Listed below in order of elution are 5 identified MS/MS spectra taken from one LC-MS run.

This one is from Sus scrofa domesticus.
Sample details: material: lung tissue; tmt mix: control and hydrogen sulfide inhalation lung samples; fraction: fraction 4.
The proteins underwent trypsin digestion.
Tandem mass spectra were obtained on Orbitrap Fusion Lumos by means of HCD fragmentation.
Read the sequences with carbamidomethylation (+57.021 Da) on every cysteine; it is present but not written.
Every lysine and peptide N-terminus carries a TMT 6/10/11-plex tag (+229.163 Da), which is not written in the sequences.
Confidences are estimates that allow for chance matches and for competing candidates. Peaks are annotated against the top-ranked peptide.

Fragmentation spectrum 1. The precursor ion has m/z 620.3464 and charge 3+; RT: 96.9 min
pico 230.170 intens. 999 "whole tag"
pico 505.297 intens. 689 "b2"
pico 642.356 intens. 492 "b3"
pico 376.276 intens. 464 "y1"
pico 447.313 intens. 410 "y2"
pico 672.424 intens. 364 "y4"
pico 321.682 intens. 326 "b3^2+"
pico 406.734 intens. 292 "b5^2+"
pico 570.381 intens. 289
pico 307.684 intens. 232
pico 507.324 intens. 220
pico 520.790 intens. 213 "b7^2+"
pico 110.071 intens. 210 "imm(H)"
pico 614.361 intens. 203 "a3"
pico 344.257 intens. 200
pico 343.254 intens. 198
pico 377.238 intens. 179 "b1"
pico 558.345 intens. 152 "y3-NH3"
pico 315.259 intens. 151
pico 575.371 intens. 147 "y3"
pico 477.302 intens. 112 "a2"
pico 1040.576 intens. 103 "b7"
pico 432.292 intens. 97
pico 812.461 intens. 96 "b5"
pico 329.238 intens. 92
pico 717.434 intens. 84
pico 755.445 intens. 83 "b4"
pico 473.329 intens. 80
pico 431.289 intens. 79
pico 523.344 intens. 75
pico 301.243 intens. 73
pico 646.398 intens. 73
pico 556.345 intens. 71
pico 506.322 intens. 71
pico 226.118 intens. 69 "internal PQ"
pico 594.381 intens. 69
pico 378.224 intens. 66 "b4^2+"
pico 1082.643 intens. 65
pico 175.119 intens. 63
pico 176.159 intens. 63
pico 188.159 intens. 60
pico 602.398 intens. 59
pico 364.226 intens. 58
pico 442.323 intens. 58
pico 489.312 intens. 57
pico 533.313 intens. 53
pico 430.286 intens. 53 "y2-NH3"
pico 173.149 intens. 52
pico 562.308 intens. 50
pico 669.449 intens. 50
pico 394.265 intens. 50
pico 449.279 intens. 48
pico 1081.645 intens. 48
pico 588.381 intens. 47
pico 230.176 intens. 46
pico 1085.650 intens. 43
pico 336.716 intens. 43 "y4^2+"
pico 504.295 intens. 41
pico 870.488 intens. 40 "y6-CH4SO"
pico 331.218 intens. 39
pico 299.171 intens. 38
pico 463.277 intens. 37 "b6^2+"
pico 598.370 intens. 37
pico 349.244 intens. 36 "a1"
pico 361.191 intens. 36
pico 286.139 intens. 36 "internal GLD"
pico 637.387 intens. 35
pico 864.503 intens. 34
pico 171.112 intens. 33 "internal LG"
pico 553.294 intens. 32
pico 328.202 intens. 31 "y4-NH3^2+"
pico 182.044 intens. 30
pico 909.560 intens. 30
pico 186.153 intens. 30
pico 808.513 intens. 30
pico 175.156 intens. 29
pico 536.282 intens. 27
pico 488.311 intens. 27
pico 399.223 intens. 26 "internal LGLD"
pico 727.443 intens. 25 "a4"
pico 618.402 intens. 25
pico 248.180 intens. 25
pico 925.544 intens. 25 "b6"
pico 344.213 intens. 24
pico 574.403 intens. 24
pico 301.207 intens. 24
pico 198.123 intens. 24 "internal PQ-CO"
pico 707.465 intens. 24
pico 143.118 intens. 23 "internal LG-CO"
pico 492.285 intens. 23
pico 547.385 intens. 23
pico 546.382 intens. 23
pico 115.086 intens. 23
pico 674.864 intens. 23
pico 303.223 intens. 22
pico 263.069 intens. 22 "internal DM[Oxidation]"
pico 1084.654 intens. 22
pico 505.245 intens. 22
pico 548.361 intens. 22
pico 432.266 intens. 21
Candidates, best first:
1. FQHLGLDM[Oxidation]PQAK (90%)
Theoretical neutral mass: 1858.0177 Da; Intensity explained: 61%; Observed mass: 1858.017 Da; Order not shown by the fragments: none

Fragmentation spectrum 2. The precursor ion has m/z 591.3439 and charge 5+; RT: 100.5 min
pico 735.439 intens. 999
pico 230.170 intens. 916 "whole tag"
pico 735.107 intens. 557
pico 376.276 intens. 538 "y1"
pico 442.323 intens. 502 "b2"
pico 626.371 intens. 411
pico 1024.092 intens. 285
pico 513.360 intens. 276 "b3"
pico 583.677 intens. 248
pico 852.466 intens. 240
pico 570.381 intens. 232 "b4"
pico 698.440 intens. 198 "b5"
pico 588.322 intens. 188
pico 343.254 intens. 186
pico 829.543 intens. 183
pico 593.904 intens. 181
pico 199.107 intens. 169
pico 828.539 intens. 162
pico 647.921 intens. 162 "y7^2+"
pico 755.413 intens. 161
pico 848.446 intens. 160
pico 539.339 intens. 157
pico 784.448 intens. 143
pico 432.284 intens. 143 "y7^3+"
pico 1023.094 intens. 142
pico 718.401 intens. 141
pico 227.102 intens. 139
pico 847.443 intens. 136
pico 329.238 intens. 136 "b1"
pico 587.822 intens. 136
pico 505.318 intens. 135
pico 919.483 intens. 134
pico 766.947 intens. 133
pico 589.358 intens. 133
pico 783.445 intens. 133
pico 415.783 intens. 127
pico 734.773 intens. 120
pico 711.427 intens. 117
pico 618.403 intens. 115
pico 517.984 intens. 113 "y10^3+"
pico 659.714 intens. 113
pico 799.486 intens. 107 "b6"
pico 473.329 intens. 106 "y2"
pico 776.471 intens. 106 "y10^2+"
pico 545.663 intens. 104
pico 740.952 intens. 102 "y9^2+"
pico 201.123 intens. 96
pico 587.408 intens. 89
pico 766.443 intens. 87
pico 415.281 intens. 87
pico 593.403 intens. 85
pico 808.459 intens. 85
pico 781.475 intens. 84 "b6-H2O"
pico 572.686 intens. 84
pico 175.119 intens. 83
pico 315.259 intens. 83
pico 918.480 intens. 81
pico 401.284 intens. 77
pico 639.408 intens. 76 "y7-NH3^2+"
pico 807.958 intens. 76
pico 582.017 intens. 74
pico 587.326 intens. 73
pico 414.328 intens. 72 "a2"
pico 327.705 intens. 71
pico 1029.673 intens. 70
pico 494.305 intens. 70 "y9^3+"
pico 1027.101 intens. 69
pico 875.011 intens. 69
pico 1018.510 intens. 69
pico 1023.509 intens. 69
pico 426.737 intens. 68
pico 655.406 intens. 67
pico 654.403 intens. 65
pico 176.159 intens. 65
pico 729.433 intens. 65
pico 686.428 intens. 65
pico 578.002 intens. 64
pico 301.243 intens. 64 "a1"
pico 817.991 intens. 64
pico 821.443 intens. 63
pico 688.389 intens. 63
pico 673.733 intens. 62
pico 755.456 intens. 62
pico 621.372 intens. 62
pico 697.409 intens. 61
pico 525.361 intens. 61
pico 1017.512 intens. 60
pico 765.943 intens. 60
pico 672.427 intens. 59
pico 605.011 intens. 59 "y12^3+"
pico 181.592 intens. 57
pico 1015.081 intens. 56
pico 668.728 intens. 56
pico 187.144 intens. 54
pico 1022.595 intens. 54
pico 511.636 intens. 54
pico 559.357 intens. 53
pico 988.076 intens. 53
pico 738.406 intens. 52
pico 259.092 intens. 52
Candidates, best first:
1. VLAGQTLDINM[Oxidation]AGEPKPNRPK (99%)
Theoretical neutral mass: 2951.6835 Da; Intensity explained: 29%; Protein: RALY heteroous nuclear ribonucleoprotein (RALY, A0A8D1MJJ9); Observed mass: 2951.683 Da; Order not shown by the fragments: L7-I9, N10-M11, G13-E14, P15-R19

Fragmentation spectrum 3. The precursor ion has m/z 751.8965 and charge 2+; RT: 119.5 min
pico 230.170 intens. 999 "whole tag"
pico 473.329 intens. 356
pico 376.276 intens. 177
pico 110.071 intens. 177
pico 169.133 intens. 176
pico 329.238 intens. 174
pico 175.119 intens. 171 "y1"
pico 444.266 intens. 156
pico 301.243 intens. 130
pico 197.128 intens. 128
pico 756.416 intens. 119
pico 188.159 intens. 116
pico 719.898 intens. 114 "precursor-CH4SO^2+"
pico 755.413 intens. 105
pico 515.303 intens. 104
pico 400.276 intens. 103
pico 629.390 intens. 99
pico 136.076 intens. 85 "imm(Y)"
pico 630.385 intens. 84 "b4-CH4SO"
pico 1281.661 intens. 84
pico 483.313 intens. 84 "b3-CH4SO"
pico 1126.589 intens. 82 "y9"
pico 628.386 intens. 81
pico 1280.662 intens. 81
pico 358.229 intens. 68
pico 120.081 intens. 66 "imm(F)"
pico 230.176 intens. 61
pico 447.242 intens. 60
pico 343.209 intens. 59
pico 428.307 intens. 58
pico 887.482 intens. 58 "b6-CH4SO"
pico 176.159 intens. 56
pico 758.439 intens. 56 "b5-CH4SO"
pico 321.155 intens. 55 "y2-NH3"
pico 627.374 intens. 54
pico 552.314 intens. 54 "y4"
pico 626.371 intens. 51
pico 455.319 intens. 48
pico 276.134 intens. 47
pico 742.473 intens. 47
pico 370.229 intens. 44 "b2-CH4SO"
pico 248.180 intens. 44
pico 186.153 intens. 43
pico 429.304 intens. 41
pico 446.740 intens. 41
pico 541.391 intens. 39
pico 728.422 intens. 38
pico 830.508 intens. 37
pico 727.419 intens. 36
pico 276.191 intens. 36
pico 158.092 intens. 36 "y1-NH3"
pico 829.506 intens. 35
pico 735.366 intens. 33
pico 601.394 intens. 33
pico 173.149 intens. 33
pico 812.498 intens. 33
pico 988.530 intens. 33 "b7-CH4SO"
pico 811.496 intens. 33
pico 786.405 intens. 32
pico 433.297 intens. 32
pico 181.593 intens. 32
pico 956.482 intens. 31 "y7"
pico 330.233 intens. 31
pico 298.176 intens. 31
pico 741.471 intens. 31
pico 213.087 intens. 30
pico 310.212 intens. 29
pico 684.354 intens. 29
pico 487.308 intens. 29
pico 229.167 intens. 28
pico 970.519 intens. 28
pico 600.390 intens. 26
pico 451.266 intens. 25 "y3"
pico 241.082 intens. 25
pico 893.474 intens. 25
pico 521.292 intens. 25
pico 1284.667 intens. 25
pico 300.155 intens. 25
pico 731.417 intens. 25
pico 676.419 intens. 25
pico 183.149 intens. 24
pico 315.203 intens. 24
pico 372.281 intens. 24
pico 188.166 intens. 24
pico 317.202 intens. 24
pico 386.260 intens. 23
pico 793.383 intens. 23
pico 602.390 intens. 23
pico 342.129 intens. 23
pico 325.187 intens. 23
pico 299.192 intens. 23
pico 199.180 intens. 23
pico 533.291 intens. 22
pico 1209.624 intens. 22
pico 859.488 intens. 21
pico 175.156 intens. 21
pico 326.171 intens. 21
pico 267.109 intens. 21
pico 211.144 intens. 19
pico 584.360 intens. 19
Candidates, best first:
1. M[Oxidation]GIFQETLYR (90%)
Theoretical neutral mass: 1501.7802 Da; Intensity explained: 31%; Observed mass: 1501.778 Da; Order not shown by the fragments: G2-I3, F4-E6, L8-Y9

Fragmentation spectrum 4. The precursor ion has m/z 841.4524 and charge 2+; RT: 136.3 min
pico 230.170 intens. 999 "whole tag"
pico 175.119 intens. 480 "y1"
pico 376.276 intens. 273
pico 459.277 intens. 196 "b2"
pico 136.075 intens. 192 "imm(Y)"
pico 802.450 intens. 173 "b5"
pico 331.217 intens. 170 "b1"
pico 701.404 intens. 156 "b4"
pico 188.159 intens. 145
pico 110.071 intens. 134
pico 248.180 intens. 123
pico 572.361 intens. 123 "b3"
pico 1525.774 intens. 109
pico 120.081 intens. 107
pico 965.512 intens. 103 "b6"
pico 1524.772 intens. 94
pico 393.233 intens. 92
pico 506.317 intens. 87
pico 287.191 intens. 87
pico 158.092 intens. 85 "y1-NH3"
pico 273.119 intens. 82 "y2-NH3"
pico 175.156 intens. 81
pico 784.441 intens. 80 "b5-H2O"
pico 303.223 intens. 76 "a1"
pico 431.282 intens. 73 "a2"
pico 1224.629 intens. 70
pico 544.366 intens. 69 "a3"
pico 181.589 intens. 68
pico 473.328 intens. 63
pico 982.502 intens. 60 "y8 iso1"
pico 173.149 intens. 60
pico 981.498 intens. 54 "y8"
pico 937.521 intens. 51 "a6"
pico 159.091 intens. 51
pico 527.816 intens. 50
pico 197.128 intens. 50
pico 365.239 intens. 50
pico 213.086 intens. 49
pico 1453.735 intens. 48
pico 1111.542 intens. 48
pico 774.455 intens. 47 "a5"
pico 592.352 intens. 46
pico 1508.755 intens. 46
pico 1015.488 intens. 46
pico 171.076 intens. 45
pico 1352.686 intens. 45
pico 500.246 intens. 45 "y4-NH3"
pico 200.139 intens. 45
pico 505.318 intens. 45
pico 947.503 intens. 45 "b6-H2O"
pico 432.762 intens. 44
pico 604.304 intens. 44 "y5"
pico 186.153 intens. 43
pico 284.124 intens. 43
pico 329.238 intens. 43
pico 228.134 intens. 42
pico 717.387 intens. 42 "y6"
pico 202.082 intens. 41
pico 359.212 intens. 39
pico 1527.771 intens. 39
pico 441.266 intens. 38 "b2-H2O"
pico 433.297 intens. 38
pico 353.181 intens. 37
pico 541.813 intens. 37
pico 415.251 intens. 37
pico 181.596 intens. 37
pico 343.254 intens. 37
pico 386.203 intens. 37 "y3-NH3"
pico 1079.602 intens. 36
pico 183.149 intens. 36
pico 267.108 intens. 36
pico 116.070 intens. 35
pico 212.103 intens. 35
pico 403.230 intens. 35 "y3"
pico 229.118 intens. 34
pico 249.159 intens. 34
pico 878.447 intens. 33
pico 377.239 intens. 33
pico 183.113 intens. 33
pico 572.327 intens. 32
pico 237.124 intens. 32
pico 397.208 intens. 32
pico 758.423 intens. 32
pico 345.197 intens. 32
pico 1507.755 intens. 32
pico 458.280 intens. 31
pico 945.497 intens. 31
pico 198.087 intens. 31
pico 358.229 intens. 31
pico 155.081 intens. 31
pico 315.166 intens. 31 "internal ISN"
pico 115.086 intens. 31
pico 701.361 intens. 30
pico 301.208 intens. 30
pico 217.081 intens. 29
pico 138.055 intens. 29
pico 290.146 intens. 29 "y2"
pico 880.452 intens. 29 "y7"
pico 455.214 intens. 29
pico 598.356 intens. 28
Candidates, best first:
1. TQLETYISNLDR (99%)
Theoretical neutral mass: 1680.8886 Da; Intensity explained: 50%; Protein: Polypeptide N-acetylgalactosaminyltransferase (GALNT4, A0A8D0U8X5); Observed mass: 1680.890 Da; Order not shown by the fragments: S8-N9

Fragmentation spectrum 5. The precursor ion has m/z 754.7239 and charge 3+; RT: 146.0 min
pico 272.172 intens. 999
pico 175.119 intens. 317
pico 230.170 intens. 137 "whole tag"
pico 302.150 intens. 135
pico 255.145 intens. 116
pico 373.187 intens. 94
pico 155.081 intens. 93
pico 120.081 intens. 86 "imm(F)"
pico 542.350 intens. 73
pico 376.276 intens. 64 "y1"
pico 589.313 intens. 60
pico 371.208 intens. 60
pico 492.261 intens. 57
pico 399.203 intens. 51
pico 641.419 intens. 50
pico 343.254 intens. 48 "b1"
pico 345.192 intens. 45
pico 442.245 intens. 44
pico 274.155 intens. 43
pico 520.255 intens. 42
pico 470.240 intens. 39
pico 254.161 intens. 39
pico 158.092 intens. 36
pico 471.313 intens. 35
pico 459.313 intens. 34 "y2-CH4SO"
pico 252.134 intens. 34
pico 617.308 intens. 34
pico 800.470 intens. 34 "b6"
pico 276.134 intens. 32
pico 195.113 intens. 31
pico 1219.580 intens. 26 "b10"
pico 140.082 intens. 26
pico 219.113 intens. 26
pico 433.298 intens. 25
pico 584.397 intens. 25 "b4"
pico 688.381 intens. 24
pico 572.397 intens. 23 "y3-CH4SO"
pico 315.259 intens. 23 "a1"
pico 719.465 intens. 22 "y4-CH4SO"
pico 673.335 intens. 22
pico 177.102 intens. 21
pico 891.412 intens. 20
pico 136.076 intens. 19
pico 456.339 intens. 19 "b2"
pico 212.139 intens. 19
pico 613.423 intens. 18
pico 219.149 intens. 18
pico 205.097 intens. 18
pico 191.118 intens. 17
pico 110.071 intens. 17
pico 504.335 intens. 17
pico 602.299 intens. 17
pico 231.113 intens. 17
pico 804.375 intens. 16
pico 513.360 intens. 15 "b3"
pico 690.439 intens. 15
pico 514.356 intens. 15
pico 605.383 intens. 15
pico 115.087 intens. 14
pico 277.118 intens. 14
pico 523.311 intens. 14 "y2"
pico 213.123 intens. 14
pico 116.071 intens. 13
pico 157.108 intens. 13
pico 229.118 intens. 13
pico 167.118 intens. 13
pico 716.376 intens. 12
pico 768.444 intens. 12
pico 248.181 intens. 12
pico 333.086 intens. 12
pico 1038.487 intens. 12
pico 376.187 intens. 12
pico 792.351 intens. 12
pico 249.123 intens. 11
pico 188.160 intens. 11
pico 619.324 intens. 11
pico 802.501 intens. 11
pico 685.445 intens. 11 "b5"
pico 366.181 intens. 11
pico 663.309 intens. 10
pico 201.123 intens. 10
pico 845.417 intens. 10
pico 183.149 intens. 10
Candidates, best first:
1. IIGATDSCGDLM[Oxidation]FLM[Oxidation]K (90%)
Theoretical neutral mass: 2261.1511 Da; Intensity explained: 15%; Protein: Chromobox 5 (CBX5, A0A8D1JH33); Observed mass: 2261.150 Da; Order not shown by the fragments: S7-D10, L11-L14